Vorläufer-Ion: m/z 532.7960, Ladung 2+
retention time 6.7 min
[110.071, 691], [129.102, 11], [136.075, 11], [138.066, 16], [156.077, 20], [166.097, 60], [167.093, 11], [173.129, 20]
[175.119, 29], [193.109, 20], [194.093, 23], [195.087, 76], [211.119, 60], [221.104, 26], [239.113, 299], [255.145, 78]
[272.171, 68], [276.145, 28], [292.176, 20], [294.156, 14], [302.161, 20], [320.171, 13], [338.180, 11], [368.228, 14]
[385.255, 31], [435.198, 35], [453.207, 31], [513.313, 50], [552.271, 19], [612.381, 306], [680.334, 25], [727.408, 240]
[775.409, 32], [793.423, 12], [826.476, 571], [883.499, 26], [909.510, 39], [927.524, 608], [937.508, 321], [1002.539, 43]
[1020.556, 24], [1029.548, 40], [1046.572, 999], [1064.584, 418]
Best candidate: HTVDVQLPR [99%]
Modifications: none
Molecular formula: C46H77N15O14
Matched intensity: 67%
Bond coverage: 8 of 8
Observed mass: 1063.577 Da
Ion assignments: 110.071 -> H immonium | 175.119 -> y1 | 211.119 -> a2 | 221.104 -> b2-H2O | 239.113 -> b2 | 255.145 -> y2-NH3 | 272.171 -> y2 | 320.171 -> b3-H2O | 338.180 -> b3 | 368.228 -> y3-NH3 | 385.255 -> y3 | 435.198 -> b4-H2O | 453.207 -> b4 | 513.313 -> y4 | 552.271 -> b5 | 612.381 -> y5 | 680.334 -> b6 | 727.408 -> y6 | 775.409 -> b7-H2O | 793.423 -> b7 | 826.476 -> y7 | 909.510 -> y8-H2O | 927.524 -> y8 | 1064.584 -> prec

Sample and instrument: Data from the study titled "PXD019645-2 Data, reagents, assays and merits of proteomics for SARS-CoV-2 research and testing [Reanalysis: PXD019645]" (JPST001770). Digestion was done with trypsin. For these measurements the instrument was Orbitrap Fusion Lumos.